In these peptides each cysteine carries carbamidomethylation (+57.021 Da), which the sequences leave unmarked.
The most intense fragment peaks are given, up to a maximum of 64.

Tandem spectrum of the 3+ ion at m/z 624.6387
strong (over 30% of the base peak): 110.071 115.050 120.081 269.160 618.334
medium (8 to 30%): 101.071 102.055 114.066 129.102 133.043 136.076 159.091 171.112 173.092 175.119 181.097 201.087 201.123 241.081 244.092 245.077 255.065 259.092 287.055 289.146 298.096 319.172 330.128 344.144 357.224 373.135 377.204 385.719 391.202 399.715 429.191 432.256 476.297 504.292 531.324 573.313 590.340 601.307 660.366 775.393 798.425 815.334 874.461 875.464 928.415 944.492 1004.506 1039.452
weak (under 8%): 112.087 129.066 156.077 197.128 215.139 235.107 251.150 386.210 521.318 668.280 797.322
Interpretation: RLSFNPTQLEEQCHI
Probability correct: 0.99
Modifications: only the fixed ones | Molecular formula: C80H126N24O26S | Theoretical neutral mass: 1870.8996 Da | Precursor error: -2.8 ppm | Bonds covered: 7 of 14 | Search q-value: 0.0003 | Termini: one end was not made by the enzyme | Residues whose order the peaks leave open: R1-S3, P6-Q8, E10-Q12, H14-I15
Marked peaks: imm(Q) = 101.071; imm(E) = 102.055; imm(H) = 110.071; imm(R-NH3) = 112.087; imm(F) = 120.081; imm(C(cam)) = 133.043; y2-H2O = 251.150; y2 = 269.160; b3 = 357.224; b7-H2O++ = 399.715; y3 = 429.191; a4 = 476.297; b4 = 504.292; a5 = 590.340; b5-NH3 = 601.307; b5 = 618.334; y5-H2O = 668.280; y6-H2O = 797.322; b7-H2O = 798.425; y6 = 815.334; y7 = 928.415; b8 = 944.492; y8-NH3 = 1039.452

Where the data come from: The sample derives from Rattus norvegicus. Experimental condition: method: nanoLC-MS/MS, data-dependent acquisition, label-free. Proteolytic enzyme: trypsin.